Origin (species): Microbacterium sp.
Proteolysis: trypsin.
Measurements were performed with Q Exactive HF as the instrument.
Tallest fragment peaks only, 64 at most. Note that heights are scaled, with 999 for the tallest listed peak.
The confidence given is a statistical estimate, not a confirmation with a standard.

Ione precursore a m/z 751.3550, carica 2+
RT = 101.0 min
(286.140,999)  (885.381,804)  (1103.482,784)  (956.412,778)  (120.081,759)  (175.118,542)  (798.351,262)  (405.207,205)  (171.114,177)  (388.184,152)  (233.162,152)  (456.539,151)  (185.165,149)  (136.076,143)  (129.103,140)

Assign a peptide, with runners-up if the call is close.
IGDLFASFMDTER
Match confidence: very strong, 99%

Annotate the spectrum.
F immonium 120.081 | b2 171.114 | y1 175.118 | b3 286.140 | y3-NH3 388.184 | y3 405.207 | y6 798.351 | y7 885.381 | y8 956.412 | y9 1103.482

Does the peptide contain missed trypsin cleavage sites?
The peptide contains none.